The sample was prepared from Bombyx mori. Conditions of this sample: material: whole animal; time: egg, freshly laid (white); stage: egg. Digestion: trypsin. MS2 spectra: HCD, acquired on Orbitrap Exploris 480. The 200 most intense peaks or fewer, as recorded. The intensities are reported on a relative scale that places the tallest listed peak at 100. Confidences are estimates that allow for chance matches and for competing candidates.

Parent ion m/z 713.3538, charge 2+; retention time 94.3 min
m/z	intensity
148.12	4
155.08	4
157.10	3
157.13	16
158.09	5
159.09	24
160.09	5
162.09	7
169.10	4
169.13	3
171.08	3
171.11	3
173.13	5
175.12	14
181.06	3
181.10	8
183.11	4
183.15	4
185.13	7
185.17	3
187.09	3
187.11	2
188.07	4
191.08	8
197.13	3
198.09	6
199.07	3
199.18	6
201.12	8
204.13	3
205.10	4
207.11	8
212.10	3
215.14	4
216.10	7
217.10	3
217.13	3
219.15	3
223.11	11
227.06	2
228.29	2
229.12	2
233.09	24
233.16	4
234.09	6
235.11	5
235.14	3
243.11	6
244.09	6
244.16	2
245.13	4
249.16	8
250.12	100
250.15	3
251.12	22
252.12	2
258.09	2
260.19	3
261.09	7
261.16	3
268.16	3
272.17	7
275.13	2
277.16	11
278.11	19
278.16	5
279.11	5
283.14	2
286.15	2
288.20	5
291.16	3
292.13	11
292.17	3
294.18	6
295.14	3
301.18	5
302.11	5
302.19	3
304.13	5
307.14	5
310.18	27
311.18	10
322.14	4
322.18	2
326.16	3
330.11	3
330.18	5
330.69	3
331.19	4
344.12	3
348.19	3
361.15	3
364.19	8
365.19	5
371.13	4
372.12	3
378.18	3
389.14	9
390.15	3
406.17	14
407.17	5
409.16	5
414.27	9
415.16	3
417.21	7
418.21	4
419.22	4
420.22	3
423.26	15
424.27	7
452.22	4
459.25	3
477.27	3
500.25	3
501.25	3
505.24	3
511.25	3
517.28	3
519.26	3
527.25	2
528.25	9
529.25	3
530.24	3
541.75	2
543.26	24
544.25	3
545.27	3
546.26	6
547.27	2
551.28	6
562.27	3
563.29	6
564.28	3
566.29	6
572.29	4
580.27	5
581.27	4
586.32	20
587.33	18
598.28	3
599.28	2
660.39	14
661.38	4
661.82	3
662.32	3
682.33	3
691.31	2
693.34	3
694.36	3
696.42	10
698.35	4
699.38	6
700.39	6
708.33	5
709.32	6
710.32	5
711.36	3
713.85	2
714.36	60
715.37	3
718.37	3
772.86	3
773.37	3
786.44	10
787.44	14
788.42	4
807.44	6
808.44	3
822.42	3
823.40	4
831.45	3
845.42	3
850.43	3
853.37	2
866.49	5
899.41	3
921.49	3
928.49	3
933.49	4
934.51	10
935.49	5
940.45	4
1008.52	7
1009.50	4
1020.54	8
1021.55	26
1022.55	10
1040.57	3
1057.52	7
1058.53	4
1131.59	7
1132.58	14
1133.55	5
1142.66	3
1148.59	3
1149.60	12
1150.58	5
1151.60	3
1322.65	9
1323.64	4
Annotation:
250.12  a2
261.09  b2-NH3
278.11  b2
279.11  b2 13C
292.17  y2-H2O
310.18  y2
311.18  y2 13C
322.14  int. SFS
330.18  int. FSI-H2O
348.19  int. FSI
364.19  int. SIY
378.18  a3
389.14  b3-NH3
390.15  b3-NH3 13C
406.17  b3
423.26  y3
424.27  y3 13C
511.25  int. FSIY
566.29  y9-NH3 2+
586.32  y4
786.44  y6
1020.54  y8
1131.59  y9-NH3
1148.59  y9
Proposed sequence: NYQSFSIYLYK
Reliability: 98%
Modifications: none; Monoisotopic mass: 1424.6976 Da; Mass error: -3.2 ppm; Bonds covered: 6 of 10; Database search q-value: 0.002; Protein: Core Histone H2A/H2B/H3 domain-containing protein (A0A8R2DKR5); Residues: 33-43; Observed mass: 1424.693 Da